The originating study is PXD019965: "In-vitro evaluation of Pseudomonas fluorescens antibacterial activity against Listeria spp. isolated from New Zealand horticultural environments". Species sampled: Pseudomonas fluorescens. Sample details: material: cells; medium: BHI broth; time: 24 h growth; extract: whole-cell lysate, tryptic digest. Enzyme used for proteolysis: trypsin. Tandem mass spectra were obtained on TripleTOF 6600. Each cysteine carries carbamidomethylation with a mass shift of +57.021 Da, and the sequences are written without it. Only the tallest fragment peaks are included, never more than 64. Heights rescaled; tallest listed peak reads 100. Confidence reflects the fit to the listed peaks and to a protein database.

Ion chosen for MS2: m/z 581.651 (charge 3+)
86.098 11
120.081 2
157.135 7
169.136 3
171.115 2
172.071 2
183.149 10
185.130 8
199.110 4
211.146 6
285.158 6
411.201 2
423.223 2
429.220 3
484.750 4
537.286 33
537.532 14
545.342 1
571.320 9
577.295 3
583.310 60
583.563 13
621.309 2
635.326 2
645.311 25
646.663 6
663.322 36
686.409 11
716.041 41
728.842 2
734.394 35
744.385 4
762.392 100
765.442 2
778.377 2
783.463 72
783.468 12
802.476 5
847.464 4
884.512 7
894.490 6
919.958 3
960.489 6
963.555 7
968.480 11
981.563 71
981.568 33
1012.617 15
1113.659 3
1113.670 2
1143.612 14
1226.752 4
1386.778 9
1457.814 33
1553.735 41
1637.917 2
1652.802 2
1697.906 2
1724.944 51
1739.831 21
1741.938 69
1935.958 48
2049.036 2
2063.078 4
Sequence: RANSFSVPTPPLDTLK
Match probability: 90%
Modified residues: none
Formula: C78H127N21O24
Theoretical neutral mass: 1741.9363 Da
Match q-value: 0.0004
Observed mass: 1741.931 Da
Residues the ladder does not order: R1-S4, F5-S6, P11-K16
Ion assignments:
86.098 11 immonium L/I
120.081 2 immonium F
157.135 7 unknown
169.136 3 unknown
171.115 2 unknown
172.071 2 unknown
183.149 10 unknown
185.130 8 unknown
199.110 4 unknown
211.146 6 unknown
285.158 6 unknown
411.201 2 unknown
423.223 2 internal-PPLD
429.220 3 b4
484.750 4 unknown
537.286 33 unknown
537.532 14 unknown
545.342 1 unknown
571.320 9 unknown
577.295 3 unknown
583.310 60 unknown
583.563 13 unknown
621.309 2 unknown
635.326 2 a6
645.311 25 b6-H2O
646.663 6 unknown
663.322 36 b6
686.409 11 y6
716.041 41 unknown
728.842 2 unknown
734.394 35 a7
744.385 4 b7-H2O
762.392 100 b7
765.442 2 unknown
778.377 2 unknown
783.463 72 y7
783.468 12 unknown
802.476 5 unknown
847.464 4 unknown
884.512 7 y8
894.490 6 unknown
919.958 3 unknown
960.489 6 b9
963.555 7 y9-H2O
968.480 11 unknown
981.563 71 y9
981.568 33 unknown
1012.617 15 unknown
1113.659 3 unknown
1113.670 2 unknown
1143.612 14 unknown
1226.752 4 unknown
1386.778 9 unknown
1457.814 33 unknown
1553.735 41 unknown
1637.917 2 unknown
1652.802 2 unknown
1697.906 2 unknown
1724.944 51 unknown
1739.831 21 unknown
1741.938 69 unknown
1935.958 48 unknown
2049.036 2 unknown
2063.078 4 unknown